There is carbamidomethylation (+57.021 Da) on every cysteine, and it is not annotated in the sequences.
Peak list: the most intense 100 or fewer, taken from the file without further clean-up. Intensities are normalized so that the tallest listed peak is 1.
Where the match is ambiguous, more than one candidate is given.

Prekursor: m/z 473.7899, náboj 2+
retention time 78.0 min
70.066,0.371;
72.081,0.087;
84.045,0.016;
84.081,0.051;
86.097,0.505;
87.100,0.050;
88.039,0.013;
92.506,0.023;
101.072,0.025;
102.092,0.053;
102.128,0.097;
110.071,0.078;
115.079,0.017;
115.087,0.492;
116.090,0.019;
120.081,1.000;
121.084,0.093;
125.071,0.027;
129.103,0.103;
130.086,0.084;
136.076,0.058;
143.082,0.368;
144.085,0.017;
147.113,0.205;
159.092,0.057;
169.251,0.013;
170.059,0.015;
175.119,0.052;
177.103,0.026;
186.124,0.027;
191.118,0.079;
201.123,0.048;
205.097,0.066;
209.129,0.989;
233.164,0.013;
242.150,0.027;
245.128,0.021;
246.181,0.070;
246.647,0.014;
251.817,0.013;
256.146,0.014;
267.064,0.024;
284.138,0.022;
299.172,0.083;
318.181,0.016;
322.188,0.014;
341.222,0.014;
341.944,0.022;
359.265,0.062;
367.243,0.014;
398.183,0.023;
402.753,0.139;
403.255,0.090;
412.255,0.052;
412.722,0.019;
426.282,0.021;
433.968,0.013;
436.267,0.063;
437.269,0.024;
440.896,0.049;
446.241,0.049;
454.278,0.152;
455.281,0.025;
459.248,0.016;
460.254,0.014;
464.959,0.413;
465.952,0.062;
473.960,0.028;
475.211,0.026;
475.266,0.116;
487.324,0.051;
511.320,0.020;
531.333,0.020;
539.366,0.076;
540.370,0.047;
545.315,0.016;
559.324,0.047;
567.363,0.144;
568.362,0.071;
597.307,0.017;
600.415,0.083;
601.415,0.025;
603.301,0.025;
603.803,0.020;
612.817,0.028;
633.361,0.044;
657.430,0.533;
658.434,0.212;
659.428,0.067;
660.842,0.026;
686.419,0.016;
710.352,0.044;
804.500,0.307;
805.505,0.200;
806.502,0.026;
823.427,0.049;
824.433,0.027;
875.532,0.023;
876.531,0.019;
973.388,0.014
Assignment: AAFGLQLVK (high)
Elemental formula: C45H75N11O11 | Calculated monoisotopic mass: 945.5648 Da | Precursor mass error: +0.5 ppm | Matched intensity: 57% | Precursor neutral mass: 945.565 Da | Peptide ends: one end was not made by the enzyme
Peak assignments:
* 120.081 = imm(F)
* 657.430 = y6
* 86.097 = imm(L/I)
* 115.087 = a2
* 143.082 = b2
* 804.500 = y7
* 658.434 = y6 isotope
* 147.113 = y1
* 805.505 = y7 isotope
* 402.753 = y7++
* 129.103 = y1-H2O
* 121.084 = imm(F) isotope
* 403.255 = y7++ isotope
* 72.081 = imm(V)
* 130.086 = y1-NH3
* 600.415 = y5
* 299.172 = GLQ internal
* 246.181 = y2
* 205.097 = FG internal
* 359.265 = y3
* 412.255 = GLQL internal
* 487.324 = y4
* 84.081 = imm(K-NH3)
* 87.100 = imm(L/I) isotope
* 446.241 = FGLQ internal
* 242.150 = LQ internal
* 125.071 = b2-H2O
* 806.502 = y7 2nd isotope
* 177.103 = FG-CO internal
* 601.415 = y5 isotope
* 101.072 = imm(Q)
* 875.532 = y8
* 876.531 = y8 isotope
* 116.090 = a2 isotope
* 144.085 = b2 isotope
* 84.045 = imm(Q-NH3)
* 318.181 = FGL internal
* 341.222 = QLV internal

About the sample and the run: The sample: organism: Ixodes scapularis; material: saliva. Proteins were subjected to digestion with trypsin. Acquired on Q Exactive.